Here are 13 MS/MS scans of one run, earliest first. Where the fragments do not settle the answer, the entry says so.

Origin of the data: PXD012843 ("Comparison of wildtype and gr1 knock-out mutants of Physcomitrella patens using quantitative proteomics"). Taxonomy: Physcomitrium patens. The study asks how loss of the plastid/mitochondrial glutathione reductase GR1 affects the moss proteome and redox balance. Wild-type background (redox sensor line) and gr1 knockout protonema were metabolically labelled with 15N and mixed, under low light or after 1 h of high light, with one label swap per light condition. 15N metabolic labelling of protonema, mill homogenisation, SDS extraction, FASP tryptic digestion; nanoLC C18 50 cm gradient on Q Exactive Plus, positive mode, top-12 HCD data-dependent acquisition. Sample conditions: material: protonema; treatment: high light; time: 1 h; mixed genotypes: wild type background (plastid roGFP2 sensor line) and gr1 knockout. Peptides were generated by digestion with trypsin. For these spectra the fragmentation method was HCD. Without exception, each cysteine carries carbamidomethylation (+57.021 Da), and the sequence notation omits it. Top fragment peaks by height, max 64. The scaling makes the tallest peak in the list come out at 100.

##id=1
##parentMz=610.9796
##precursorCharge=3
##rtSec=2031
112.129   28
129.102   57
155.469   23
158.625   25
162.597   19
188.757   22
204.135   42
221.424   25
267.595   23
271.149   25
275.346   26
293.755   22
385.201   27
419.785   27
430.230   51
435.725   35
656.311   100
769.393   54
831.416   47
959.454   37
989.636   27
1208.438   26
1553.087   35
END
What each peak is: 204.135 [y2 +GK], 430.230 [y4 +PE], 831.416 [y8], 271.149 [b2 +RN], 656.311 [b6], 769.393 [b7 +L], 385.201 [b7(2+)], 435.725 [b8(2+) +T], 129.102 [y1-18]
Best candidate: RNPSSNLTQDGTKPEGK at M+2 (0.90)
Modified residues: none | Chemical formula: C74H125N25O29 | From protein: Uncharacterized protein (LOC112274184, A0A2K1IRC2) | Position in protein: 274-290 | Observed mass: 1829.917 Da (M+2 peak)

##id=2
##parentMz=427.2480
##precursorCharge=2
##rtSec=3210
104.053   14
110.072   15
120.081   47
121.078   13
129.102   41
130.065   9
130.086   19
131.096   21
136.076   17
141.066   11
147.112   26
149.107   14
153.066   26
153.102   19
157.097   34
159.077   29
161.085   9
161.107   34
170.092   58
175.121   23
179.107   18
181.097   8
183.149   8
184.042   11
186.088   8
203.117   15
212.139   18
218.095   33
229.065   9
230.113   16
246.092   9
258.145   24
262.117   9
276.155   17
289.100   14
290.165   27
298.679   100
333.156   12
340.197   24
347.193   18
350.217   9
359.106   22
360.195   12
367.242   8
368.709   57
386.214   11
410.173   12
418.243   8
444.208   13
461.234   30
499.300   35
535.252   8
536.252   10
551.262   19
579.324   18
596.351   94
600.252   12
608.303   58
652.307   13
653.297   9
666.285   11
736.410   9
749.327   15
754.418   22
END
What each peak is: 230.113 [y2 +PN], 386.214 [y3 +R], 499.300 [y4 +L], 596.351 [y5 +P], 298.679 [y5(2+)], 754.418 [y7 +GT], 157.097 [b2 +VG], 258.145 [b3 +T], 579.324 [y5-17], 290.165 [y5-17(2+)], 340.197 [y6-18(2+)], 736.410 [y7-18], 368.709 [y7-18(2+)], 129.102 [a2], 418.243 [parent-18(2+)], 367.242 [internal-PLR]
Best candidate: VGTPLRPN (0.99)
Modified residues: none | Chemical formula: C37H64N12O11 | From protein: X8 domain-containing protein (LOC112275017, A9T438) | Position in protein: 297-304 | Observed mass: 852.481 Da

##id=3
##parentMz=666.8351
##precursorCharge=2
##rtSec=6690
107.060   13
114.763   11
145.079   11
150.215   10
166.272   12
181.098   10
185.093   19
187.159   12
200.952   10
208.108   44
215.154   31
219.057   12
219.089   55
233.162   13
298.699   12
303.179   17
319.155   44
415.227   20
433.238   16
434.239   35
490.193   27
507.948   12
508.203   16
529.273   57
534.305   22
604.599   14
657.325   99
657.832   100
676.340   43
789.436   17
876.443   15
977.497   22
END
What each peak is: 303.179 [y3 +AGR], 529.273 [y5 +PE], 676.340 [y6 +F], 789.436 [y7 +L], 876.443 [y8 +S], 977.497 [y9 +T], 208.108 [b2-18], 657.325 [parent-18(2+)], 657.832 [parent-17(2+)]
Best candidate: QPETSLFPEAGR at M+1 (0.99)
Modified residues: none | Chemical formula: C58H90N16O20 | Observed mass: 1331.656 Da (M+1 peak)

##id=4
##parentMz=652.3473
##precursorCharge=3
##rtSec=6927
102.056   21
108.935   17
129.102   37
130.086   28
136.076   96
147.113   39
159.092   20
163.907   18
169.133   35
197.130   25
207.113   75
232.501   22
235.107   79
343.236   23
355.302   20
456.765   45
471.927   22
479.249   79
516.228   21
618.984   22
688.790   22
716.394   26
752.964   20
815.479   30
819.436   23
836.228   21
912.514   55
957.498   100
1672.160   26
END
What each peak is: 147.113 [y1 +K], 343.236 [y3 +PV], 716.394 [y6 +LME], 815.479 [y7 +V], 912.514 [y8 +P], 456.765 [y8(2+)], 129.102 [y1-18], 130.086 [y1-17], 819.436 [y15-17(2+)], 102.056 [a1]
Best candidate: EAVKEPEASTPVLMEPVK at M+1 (0.90)
Modified residues: none | Chemical formula: C86H144N20O29S | From protein: Uncharacterized protein (LOC112290493, A9TG04) | Position in protein: 498-515 | Observed mass: 1954.020 Da (M+1 peak)

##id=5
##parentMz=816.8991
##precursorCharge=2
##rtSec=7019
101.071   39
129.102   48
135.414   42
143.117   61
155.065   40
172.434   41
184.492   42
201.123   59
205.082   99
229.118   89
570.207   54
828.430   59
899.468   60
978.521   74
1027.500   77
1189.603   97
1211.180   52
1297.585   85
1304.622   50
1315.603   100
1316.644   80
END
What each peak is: 205.082 [y2 +AD], 828.430 [b7], 899.468 [b8 +A], 1027.500 [b9 +Q], 1315.603 [b13], 101.071 [imm Q]
Best candidate: KLEEWAAAQSGSGIAD (0.90)
Modified residues: none | Chemical formula: C70H109N19O26 | From protein: Uncharacterized protein (LOC112295984, A0A7I4BN30) | Position in protein: 169-184 | Observed mass: 1631.784 Da

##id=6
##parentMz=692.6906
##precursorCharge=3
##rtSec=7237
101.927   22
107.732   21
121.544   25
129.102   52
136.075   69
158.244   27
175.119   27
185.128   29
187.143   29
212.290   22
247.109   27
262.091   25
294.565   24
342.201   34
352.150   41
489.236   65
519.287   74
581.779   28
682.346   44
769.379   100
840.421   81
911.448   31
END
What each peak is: 175.119 [y1 +R], 519.287 [y5], 682.346 [y6 +Y], 769.379 [y7 +S], 840.421 [y8 +A], 911.448 [y9 +A], 185.128 [internal-LA], 136.075 [imm Y]
Best candidate: YKDGVLLASDTAASYGSTVR at M+2 (0.90)
Modified residues: none | Chemical formula: C90H144N24O32 | From protein: Proteasome subunit beta (LOC112295084, A9RDU9) | Position in protein: 66-85 | Observed mass: 2075.050 Da (M+2 peak)

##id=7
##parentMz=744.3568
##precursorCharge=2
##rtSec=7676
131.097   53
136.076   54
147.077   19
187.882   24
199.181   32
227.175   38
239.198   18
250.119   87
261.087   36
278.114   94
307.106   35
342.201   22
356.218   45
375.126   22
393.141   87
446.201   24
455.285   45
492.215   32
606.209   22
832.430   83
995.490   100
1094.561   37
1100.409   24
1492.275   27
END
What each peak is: 832.430 [y8], 995.490 [y9 +Y], 1094.561 [y10 +V], 278.114 [b2 +NY], 393.141 [b3 +D], 492.215 [b4 +V], 261.087 [b2-17], 375.126 [b3-18], 250.119 [a2], 136.076 [imm Y]
Best candidate: NYDVYSPPSAAFR at M+1 (0.90)
Modified residues: none | Chemical formula: C68H95N17O21 | From protein: L-ascorbate oxidase (LOC112280552, A0A2K1KTP9) | Position in protein: 430-442 | Observed mass: 1486.699 Da (M+1 peak)

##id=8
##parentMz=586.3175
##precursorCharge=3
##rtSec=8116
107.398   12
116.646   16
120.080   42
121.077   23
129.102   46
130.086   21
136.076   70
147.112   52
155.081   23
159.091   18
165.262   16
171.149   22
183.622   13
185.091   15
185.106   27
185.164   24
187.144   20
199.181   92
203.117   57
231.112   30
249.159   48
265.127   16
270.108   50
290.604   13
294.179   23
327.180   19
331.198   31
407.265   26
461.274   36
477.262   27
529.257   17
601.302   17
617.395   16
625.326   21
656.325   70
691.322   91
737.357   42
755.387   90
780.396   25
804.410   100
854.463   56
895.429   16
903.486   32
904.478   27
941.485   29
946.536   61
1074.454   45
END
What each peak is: 147.112 [y1 +K], 461.274 [y5], 691.322 [y7 +N[+0.9840]D], 804.410 [y8 +I], 903.486 [y9 +V], 656.325 [b6], 755.387 [b7 +V], 854.463 [b8 +V], 477.262 [b9(2+) +V], 129.102 [y1-18], 130.086 [y1-17]
Best candidate: KDSPLDVVVIN[+0.9840]DTGGVK (0.85)
Modified residues: deamidation on N11 | Chemical formula: C76H129N19O28 | Observed mass: 1755.931 Da

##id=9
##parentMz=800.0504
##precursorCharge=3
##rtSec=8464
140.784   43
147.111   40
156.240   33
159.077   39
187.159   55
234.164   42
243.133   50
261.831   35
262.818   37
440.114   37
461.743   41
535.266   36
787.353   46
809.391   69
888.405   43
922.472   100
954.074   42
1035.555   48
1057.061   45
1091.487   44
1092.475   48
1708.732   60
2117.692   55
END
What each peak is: 147.111 [y1 +K], 787.353 [y7], 888.405 [y8 +T], 159.077 [b2 +GT], 809.391 [b7], 922.472 [b8 +L], 461.743 [b8(2+)], 1035.555 [b9 +L]
Best candidate: GTRPYSFLLEEDTTGYGAYEK at M+1 (0.90)
Modified residues: none | Chemical formula: C108H157N25O37 | From protein: E1 ubiquitin-activating enzyme (LOC112290272, A9REZ6) | Position in protein: 272-292 | Observed mass: 2397.129 Da (M+1 peak)

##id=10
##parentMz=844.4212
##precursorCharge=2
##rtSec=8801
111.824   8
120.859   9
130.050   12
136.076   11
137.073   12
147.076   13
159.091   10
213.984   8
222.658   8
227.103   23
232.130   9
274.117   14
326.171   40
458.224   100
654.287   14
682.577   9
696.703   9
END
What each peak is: 458.224 [b5]
Best candidate: EGGTLLNCGKSLPQDV (0.45)
Observed mass: 1686.828 Da

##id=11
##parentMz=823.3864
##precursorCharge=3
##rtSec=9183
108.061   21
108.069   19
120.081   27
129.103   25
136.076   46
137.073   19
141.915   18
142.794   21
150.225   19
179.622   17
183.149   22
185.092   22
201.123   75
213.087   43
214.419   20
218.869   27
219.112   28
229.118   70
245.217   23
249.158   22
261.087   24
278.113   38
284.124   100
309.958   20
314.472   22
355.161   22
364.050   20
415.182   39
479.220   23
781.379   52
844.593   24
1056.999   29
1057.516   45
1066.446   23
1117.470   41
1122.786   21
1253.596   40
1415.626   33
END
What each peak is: 1056.999 [y18(2+)], 213.087 [b2 +DP], 284.124 [b3 +A], 355.161 [b4 +A], 129.103 [y1-18], 1066.446 [y9-18], 185.092 [a2], 120.081 [imm F]
Best candidate: DPAAPDFKPIPSFEECFPSSTK at M+1 (0.60)
Observed mass: 2467.137 Da (M+1 peak)

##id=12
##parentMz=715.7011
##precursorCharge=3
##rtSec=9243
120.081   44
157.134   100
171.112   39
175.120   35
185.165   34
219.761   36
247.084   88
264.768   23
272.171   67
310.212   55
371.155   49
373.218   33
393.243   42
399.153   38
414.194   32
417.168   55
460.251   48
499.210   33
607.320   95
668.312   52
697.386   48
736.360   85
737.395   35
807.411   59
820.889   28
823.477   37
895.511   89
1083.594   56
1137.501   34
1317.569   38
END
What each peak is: 175.120 [y1 +R], 272.171 [y2 +P], 373.218 [y3 +T], 460.251 [y4 +S], 607.320 [y5 +F], 736.360 [y6 +E], 1137.501 [y11], 668.312 [y13(2+) +PT], 697.386 [b7], 157.134 [a2], 310.212 [internal-VLP], 371.155 [internal-PTGD], 414.194 [internal-IN[+0.9840]GQ], 120.081 [imm F]
Best candidate: AIN[+0.9840]GQLVLPTGDGTAEFSTPR (0.85); AINGQ[+0.9840]LVLPTGDGTAEFSTPR (0.05)
Modified residues: deamidation on N3 | Chemical formula: C93H149N25O33 | From protein: NADH:flavin oxidoreductase/NADH oxidase N-terminal domain-containing protein (LOC112280418, A9RBD6) | Position in protein: 149-169 | Observed mass: 2144.081 Da

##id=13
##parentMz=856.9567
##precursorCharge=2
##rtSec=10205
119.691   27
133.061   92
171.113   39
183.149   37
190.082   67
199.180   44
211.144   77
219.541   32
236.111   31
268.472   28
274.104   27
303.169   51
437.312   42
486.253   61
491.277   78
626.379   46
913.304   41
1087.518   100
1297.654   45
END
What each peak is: 133.061 [y1 +N], 190.082 [y2 +G], 303.169 [y3 +I], 626.379 [y6 +PIL], 486.253 [b5], 1087.518 [b11], 1297.654 [b13 +PI], 171.113 [internal-IG], 183.149 [internal-PI-28], 211.144 [internal-PI], 274.104 [internal-GDT], 437.312 [internal-PILI]
Best candidate: VGDTIISSNEAPILIGN (0.90)
Modified residues: none | Chemical formula: C74H125N19O27 | From protein: Large ribosomal subunit protein uL2c (rpl2, P60407) | Position in protein: 112-128 | Observed mass: 1711.899 Da